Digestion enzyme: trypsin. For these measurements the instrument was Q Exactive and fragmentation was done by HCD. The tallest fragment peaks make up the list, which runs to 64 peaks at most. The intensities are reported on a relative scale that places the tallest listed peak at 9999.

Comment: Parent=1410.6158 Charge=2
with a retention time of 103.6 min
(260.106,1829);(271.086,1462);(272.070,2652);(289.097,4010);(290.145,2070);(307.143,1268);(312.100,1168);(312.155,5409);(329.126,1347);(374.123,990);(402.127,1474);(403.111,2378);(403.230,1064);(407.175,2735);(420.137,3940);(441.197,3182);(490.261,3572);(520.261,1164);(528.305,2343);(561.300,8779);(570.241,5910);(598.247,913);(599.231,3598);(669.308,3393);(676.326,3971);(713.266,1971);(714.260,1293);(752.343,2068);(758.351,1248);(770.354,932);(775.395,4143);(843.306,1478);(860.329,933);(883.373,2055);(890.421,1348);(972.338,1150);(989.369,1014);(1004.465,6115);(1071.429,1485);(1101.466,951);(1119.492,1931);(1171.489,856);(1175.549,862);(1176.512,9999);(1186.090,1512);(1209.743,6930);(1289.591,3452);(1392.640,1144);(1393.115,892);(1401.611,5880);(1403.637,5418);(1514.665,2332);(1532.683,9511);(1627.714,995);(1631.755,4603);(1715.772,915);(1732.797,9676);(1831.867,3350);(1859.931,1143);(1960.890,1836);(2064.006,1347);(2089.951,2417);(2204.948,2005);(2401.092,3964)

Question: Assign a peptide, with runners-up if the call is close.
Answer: QC(+57.02)MPVDEEVTVENLGDNDVDASIRD (secure)

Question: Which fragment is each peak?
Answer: 271.086 is b2-H2O, 272.070 is b2-NH3, 289.097 is b2, 290.145 is y2, 312.155 is PVD internal, 374.123 is DEE internal, 402.127 is b3-H2O, 403.111 is b3-NH3, 403.230 is y3, 420.137 is b3, 441.197 is PVDE internal, 490.261 is y4, 561.300 is y5, 570.241 is PVDEE internal, 598.247 is b5-H2O, 599.231 is b5-NH3, 669.308 is PVDEEV internal, 676.326 is y6, 714.260 is b6-NH3, 775.395 is y7, 843.306 is b7-NH3, 860.329 is b7, 890.421 is y8, 972.338 is b8-NH3, 989.369 is b8, 1004.465 is y9, 1119.492 is y10, 1176.512 is y11, 1289.591 is y12, 1401.611 is p-H2O++, 1403.637 is y13, 1514.665 is y14-H2O, 1532.683 is y14, 1631.755 is y15, 1715.772 is y16-NH3, 1732.797 is y16, 1831.867 is y17, 2089.951 is y19, 2401.092 is y22

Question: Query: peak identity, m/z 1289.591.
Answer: For m/z 1289.591, the assignment is y12: the last 12 residues (LGDNDVDASIRD), charge 1+.